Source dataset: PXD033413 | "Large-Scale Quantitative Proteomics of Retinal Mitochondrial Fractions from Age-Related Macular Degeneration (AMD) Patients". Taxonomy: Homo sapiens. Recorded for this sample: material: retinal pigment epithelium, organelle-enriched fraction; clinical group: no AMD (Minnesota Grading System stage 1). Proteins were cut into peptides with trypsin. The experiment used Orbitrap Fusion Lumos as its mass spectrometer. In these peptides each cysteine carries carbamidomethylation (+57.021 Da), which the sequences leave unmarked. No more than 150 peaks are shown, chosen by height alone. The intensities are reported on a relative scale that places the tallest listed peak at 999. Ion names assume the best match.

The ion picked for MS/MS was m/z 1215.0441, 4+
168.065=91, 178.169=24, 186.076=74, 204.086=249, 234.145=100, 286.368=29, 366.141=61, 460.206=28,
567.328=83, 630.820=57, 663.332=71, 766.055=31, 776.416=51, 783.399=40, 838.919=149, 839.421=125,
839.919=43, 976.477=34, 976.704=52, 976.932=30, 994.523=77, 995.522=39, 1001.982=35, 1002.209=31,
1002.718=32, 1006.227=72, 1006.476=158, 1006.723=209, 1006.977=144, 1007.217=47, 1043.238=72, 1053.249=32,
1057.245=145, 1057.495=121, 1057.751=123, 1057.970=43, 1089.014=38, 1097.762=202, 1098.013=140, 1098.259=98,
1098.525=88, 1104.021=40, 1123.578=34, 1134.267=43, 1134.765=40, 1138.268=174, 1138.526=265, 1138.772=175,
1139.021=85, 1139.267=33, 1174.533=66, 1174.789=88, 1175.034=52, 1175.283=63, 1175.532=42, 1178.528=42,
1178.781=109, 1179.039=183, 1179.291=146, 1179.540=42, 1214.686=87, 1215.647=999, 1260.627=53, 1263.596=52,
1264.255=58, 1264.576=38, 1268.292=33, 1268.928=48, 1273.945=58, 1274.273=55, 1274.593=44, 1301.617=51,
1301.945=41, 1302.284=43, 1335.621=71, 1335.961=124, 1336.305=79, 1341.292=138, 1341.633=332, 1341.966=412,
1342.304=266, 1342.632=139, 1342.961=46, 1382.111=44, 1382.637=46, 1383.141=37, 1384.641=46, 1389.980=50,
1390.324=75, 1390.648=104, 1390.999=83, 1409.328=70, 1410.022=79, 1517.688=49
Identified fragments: 234.145: y2 +SK, 663.332: y6, 776.416: y7 +L, 994.523: y9 +AF, 1260.627: y11 +HE, 630.820: y11^2, 567.328: b5, 783.399: b7 +SE, 838.919: b15^2, 460.206: y4-H2O, 168.065: HexNAc-2H2O oxonium, 186.076: HexNAc-H2O oxonium, 204.086: HexNAc oxonium, 366.141: HexHexNAc oxonium, 1006.227: Y1^4, 1178.528: Y5^4, 1341.292: Y1^3, 1389.980: Y1+Fuc^3, 839.421: b15^2 13C, 839.919: b15^2 13C2, 995.522: y9 13C, 1006.476: Y1^4 13C, 1006.723: Y1^4 13C2, 1006.977: Y1^4 13C3, 1178.781: Y5^4 13C, 1179.039: Y5^4 13C2, 1179.291: Y5^4 13C3, 1341.633: Y1^3 13C, 1341.966: Y1^3 13C2, 1342.304: Y1^3 13C3, 1390.324: Y1+Fuc^3 13C, 1390.648: Y1+Fuc^3 13C2
Leading candidate: VVRPDSELGERPPEDN[Glycan:HexNAc2Hex3Fuc1]QSFQYDHEAFLGKEDSK, probable, 90%
Formula: C205H314N48O88
Theoretical neutral mass: 4856.1571 Da
Precursor error: -2.0 ppm
Intensity explained: 42%
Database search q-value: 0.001
Species: Homo sapiens